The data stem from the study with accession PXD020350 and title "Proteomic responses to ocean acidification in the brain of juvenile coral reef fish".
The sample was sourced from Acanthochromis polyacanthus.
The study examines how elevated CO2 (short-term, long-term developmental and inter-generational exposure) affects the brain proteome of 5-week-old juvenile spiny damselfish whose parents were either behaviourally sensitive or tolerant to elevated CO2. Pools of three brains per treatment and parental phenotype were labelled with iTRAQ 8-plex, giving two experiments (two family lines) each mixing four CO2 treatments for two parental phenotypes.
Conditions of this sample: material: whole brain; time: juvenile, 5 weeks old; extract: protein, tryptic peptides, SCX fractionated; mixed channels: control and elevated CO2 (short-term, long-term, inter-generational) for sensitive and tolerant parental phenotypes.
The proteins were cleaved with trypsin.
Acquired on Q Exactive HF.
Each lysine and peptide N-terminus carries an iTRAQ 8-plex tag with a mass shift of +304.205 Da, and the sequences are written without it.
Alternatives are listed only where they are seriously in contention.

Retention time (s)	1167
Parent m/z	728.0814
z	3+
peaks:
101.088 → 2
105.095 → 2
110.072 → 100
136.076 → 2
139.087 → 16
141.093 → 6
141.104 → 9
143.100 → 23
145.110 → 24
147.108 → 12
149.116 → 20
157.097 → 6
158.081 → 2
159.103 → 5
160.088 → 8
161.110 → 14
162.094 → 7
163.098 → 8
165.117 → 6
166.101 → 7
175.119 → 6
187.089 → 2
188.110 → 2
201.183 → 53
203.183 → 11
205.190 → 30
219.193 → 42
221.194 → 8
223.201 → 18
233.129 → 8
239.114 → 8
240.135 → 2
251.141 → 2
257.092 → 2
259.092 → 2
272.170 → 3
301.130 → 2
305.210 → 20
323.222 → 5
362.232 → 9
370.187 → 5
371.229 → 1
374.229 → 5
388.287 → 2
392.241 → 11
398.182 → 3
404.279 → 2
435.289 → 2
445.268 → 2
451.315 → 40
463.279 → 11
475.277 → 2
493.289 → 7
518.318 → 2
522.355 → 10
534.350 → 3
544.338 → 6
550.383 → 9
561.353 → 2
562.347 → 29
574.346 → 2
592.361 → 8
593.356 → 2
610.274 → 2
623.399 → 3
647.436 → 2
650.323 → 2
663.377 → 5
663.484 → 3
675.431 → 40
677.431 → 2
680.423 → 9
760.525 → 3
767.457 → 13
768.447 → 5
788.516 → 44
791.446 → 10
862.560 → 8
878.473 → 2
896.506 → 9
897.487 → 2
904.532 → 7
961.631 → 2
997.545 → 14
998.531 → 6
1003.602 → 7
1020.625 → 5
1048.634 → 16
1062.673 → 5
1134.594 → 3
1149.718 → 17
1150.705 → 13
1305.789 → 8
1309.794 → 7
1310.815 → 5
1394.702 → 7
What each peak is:
451.315,y1 +K
522.355,y2 +A
623.399,y3 +T
680.423,y4 +G
767.457,y5 +S
896.506,y6 +E
997.545,y7 +T
1134.594,y8 +H
1394.702,y10 +PY
362.232,b1 +G
463.279,b2 +T
562.347,b3 +V
675.431,b4 +I
788.516,b5 +L
1048.634,b7 +PY
593.356,b8²⁺ +H
878.473,y6-H2O
445.268,b2-H2O
544.338,b3-H2O
435.289,a2
534.350,a3
647.436,a4
760.525,a5
398.182,int(PYH)
110.072,immonium H
136.076,immonium Y
305.210,whole tag
Assignment: GTVILPYHTESGTAK (confidence 99%)
PTMs: only the fixed ones; Theoretical neutral mass: 2181.2255 Da; Bonds covered: 13 of 14; Protein match: Solute carrier family 8 member A2 (SLC8A2, A0A3Q1GUH3); Organism: Acanthochromis polyacanthus